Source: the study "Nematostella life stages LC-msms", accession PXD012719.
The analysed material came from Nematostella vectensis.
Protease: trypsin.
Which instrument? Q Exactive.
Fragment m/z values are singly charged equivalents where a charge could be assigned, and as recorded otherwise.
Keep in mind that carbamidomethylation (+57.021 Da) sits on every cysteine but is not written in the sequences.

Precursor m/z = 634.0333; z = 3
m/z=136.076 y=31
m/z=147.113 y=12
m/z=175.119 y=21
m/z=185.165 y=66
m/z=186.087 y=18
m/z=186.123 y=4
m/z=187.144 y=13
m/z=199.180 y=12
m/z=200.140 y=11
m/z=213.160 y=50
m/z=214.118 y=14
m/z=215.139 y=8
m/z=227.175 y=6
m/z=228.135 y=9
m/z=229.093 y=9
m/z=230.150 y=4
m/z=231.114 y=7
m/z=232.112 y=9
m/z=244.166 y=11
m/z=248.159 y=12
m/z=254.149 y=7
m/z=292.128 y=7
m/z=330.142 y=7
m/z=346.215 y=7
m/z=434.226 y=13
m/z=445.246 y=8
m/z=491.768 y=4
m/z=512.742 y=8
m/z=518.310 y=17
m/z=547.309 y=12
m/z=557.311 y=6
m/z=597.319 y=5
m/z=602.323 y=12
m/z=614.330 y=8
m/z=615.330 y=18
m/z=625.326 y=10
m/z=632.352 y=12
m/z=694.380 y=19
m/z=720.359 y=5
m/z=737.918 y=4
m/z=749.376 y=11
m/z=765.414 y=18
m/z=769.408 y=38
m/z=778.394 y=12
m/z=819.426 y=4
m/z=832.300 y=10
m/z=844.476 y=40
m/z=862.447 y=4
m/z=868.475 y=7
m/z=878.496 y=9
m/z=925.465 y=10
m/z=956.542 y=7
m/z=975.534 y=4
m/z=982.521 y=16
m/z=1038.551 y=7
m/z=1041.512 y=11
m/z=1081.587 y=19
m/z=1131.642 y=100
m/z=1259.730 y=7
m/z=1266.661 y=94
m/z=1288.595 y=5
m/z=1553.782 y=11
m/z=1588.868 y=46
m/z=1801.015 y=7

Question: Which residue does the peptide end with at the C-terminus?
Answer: K, lysine.

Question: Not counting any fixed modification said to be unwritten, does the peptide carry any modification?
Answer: Negative.

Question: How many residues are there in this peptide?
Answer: Its length is 18 residues.

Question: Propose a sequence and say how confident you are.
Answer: VLVNNTKPGVIAFLGETK [very high, 99%]

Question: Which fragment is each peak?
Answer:
147.113 y1+
248.159 y2+
434.226 y4+
547.309 y5+
694.380 y6+
765.414 y7+
878.496 y8+
1131.642 y11+
1259.730 y12+
737.918 y14++
1588.868 y15+
844.476 y16++
1801.015 y17+
213.160 b2+
230.150 y2-H2O+
557.311 y11-H2O++
185.165 a2+
186.123 int VN-CO
214.118 int VN
229.093 int NN
254.149 int PGV
330.142 int NNT

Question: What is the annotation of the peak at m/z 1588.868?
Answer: m/z 1588.868 is assigned as y15+, that is, the last 15 residues (NNTKPGVIAFLGETK), charge 1+.

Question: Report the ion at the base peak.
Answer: Identity of m/z 1131.642: y11+ - the last 11 residues (PGVIAFLGETK), charge 1+.

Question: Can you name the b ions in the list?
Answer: b2.